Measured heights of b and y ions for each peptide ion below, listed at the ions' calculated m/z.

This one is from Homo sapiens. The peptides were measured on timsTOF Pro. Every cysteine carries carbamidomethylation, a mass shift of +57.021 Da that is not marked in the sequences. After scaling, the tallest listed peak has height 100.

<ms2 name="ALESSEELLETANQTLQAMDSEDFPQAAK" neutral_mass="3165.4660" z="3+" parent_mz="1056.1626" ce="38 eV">
<mz_array>289.187 401.203 417.246 453.222 488.235 514.298 554.251 617.278 619.772 655.290 661.367 719.319 746.320 775.861 776.394 826.385 859.404 890.415 905.436 947.436 972.488 982.955 992.468 1033.478 1098.000 1101.531 1107.495 1154.542 1202.579 1211.084 1238.536 1273.616 1275.605 1309.573 1387.659 1437.631 1491.680 1616.765</mz_array>
<intensity_array>86 61 45 29 9 82 41 31 100 66 18 63 9 24 83 23 57 25 35 45 55 52 41 37 54 46 31 53 94 55 28 50 13 45 10 60 86 48</intensity_array>
<ann>"y3" "b4" "y4" "y8^2" "b5" "y5" "y10^2" "b6" "y11^2" "y12^2" "y6" "y13^2" "b7" "y14^2" "y7" "y15^2" "b8" "y16^2" "y8" "y17^2" "b9" "y18^2" "y9" "y19^2" "y20^2" "b10" "y10" "y21^2" "b11" "y22^2" "y11" "b12" "y23^2" "y12" "b13" "y13" "y27^2" "b15"</ann>
</ms2>

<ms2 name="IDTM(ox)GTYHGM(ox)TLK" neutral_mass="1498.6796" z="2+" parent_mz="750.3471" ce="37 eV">
<mz_array>330.166 361.245 477.201 508.280 565.301 635.271 702.360 1023.493</mz_array>
<intensity_array>61 43 88 100 16 61 80 83</intensity_array>
<ann>"b3" "y3" "b4" "y4" "y5" "b6" "y6" "y9"</ann>
</ms2>

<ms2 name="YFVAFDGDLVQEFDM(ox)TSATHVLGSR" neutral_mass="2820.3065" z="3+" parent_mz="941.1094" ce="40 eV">
<mz_array>311.139 319.172 410.207 432.257 481.245 531.325 588.296 628.313 645.809 668.384 719.343 743.340 769.432 783.865 800.361 840.469 847.894 927.501 953.970 1039.994 1097.508 1127.541 1171.042 1175.584 1206.560 1256.095</mz_array>
<intensity_array>92 48 69 17 98 25 50 52 34 19 8 9 46 71 28 43 60 44 67 71 80 34 43 40 60 100</intensity_array>
<ann>"b2" "y3" "b3" "y4" "b4" "y5" "y11^2" "b5" "y12^2" "y6" "y13^2" "b6" "y7" "y14^2" "b7" "y8" "y15^2" "y9" "y17^2" "y19^2" "y20^2" "b10" "y21^2" "y11" "y22^2" "y23^2"</ann>
</ms2>

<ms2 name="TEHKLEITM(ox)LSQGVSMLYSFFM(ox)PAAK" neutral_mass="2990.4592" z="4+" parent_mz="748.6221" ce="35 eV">
<mz_array>218.150 267.141 289.187 340.675 368.156 386.240 414.210 426.235 496.251 533.275 539.257 550.276 609.336 680.344 738.378 742.874 792.409 827.412 835.925 851.462 901.445 914.444 957.987 1020.486 1077.507 1099.545 1156.569 1190.591 1212.629 1248.615 1408.664</mz_array>
<intensity_array>30 36 32 49 24 100 41 27 20 68 42 20 33 50 34 48 38 56 32 24 18 38 42 22 38 23 35 20 6 5 12</intensity_array>
<ann>"y2" "y5^2" "y3" "y6^2" "b3" "y4" "y7^2" "b7^2" "b4" "y5" "y9^2" "b9^2" "b5" "y6" "b6" "b13^2" "b14^2" "y7" "b15^2" "b7" "b16^2" "y8" "b17^2" "y18^2" "y9" "b9" "b20^2" "y10" "b10" "y22^2" "y12"</ann>
</ms2>

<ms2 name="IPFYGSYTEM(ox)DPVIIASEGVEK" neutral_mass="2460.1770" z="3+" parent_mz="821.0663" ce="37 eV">
<mz_array>276.155 432.245 521.276 561.288 571.327 578.297 648.320 665.329 702.358 719.357 828.393 832.441 929.440 945.525 1044.594 1058.483 1141.646 1174.554 1256.673 1320.545 1516.667</mz_array>
<intensity_array>57 35 29 51 73 28 56 29 30 46 22 100 25 36 15 6 12 36 33 13 16</intensity_array>
<ann>"y2" "y4" "b4" "y5" "y11^2" "b5" "y6" "b6" "y13^2" "y7" "b7" "y8" "b8" "y9" "y10" "b9" "y11" "y21^2" "y12" "b11" "b13"</ann>
</ms2>

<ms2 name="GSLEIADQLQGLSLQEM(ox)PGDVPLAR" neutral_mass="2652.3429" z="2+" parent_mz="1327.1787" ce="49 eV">
<mz_array>456.293 555.361 571.309 824.462 1112.558 1225.642 1228.599 1341.683</mz_array>
<intensity_array>43 100 61 94 100 67 50 41</intensity_array>
<ann>"y4" "y5" "b6" "y8" "b11" "b12" "y11" "y12"</ann>
</ms2>

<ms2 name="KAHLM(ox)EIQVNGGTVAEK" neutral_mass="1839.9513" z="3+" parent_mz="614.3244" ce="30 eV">
<mz_array>276.155 302.669 337.198 347.193 363.684 420.226 437.735 446.261 450.282 484.255 533.789 547.309 597.318 604.330 661.352 696.345 698.356 726.360 747.890 775.394 821.417 839.444 856.935 874.463 967.503 1002.521 1066.571 1244.648</mz_array>
<intensity_array>24 30 38 70 37 42 21 35 19 60 32 22 25 22 43 20 46 31 38 100 29 27 25 20 5 19 24 24</intensity_array>
<ann>"y2" "y6^2" "b3" "y3" "b6^2" "b7^2" "y9^2" "y4" "b4" "b8^2" "b9^2" "y5" "b5" "y6" "y7" "y13^2" "b13^2" "b6" "b14^2" "y8" "y15^2" "b7" "y16^2" "y9" "b8" "y10" "b9" "y12"</ann>
</ms2>

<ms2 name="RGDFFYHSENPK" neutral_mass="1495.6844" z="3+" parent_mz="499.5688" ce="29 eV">
<mz_array>244.166 329.157 356.175 358.208 437.706 462.212 476.225 487.251 505.728 570.249 574.283 623.294 627.270 670.799 675.797 711.342 786.357 874.405 923.416</mz_array>
<intensity_array>41 50 41 10 36 54 100 19 37 19 88 88 45 14 21 28 41 9 17</intensity_array>
<ann>"y2" "b3" "y6^2" "y3" "y7^2" "b7^2" "b4" "y4" "b8^2" "b9^2" "y5" "b5" "b10^2" "y11^2" "b11^2" "y6" "b6" "y7" "b7"</ann>
</ms2>

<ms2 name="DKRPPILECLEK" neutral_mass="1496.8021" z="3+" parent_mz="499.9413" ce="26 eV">
<mz_array>276.155 354.214 389.239 400.230 410.756 475.277 497.283 501.270 549.270 549.797 555.292 611.834 627.847 678.313 691.895 707.420 791.397 820.504 904.481 1001.534 1098.586</mz_array>
<intensity_array>45 100 36 19 59 71 32 68 32 39 38 42 66 88 46 57 51 31 18 32 24</intensity_array>
<ann>"y2" "b6^2" "y3" "b3" "b7^2" "b8^2" "b4" "y8^2" "y4" "y9^2" "b9^2" "b10^2" "y10^2" "y5" "y11^2" "b6" "y6" "b7" "y7" "y8" "y9"</ann>
</ms2>

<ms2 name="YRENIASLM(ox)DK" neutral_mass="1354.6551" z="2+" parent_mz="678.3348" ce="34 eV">
<mz_array>262.140 409.175 449.214 522.259 563.257 609.291 676.341 680.328 747.378 793.412 834.410 907.455 947.495 1094.530 1209.557</mz_array>
<intensity_array>57 64 65 29 9 100 37 38 29 33 46 18 37 60 19</intensity_array>
<ann>"y2" "y3" "b3" "y4" "b4" "y5" "b5" "y6" "b6" "y7" "b7" "y8" "b8" "b9" "b10"</ann>
</ms2>

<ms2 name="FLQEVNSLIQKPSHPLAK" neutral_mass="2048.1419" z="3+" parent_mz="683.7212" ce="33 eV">
<mz_array>261.160 375.219 389.218 428.287 503.296 518.261 616.380 617.329 652.378 659.896 716.917 731.372 749.430 766.451 818.404 830.973 877.525 895.002 951.544 952.025 1005.584 1118.668</mz_array>
<intensity_array>36 50 48 38 18 44 18 17 32 43 97 18 100 76 41 35 8 90 42 8 33 24</intensity_array>
<ann>"b2" "y7^2" "b3" "y4" "y9^2" "b4" "y11^2" "b5" "y6" "y12^2" "y13^2" "b6" "y7" "y14^2" "b7" "y15^2" "y8" "y16^2" "y17^2" "b17^2" "y9" "y10"</ann>
</ms2>

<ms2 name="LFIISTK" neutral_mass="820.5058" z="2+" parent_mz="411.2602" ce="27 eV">
<mz_array>248.160 261.160 335.193 374.244 448.277 561.361 708.429</mz_array>
<intensity_array>36 14 46 22 100 98 49</intensity_array>
<ann>"y2" "b2" "y3" "b3" "y4" "y5" "y6"</ann>
</ms2>